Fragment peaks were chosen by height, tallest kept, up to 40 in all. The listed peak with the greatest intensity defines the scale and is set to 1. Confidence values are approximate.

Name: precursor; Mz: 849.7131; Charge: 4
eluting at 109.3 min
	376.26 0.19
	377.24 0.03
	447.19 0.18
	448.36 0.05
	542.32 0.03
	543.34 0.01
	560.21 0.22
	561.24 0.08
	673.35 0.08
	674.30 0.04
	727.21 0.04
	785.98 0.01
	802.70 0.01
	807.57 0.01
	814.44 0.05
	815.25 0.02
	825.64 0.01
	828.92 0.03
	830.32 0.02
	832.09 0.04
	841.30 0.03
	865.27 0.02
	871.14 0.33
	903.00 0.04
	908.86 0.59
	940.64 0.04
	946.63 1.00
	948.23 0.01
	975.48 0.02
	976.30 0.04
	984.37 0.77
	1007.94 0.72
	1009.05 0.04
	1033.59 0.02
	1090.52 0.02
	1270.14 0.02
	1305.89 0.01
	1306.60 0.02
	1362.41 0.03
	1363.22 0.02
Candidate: [+229.1629]-AAYSFYNIHTETPLLDLMNDALIIAK[+229.1629] (highly likely)
Modified residues: a TMT 6/10/11-plex tag on the N-terminus and a TMT 6/10/11-plex tag on K26 | Chemical formula: C151[13C]8H249N33[15N]2O44S | Precursor mass error: -0.6 ppm | Matched intensity: 21% | Bonds covered: 7 of 25 | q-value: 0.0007 | Protein match: Glycylpeptide N-tetradecanoyltransferase 2 (Nmt2, O70311) | Position in protein: 451-476
Ion assignments: 376.26 y1, 377.24 y1 M+1, 447.19 y2, 448.36 y2 M+1, 542.32 y3-H2O, 560.21 y3, 561.24 y3 M+1, 673.35 y4, 674.30 y4 M+1, 814.44 b12++, 976.30 b15++, 1033.59 b16++, 1362.41 b22++

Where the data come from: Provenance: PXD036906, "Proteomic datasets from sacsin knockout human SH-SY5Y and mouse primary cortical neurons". The sample comes from Mus musculus. The digest was prepared with trypsin. Fragmentation technique: CID. MS2 resolution: low (0.5 m/z tolerance).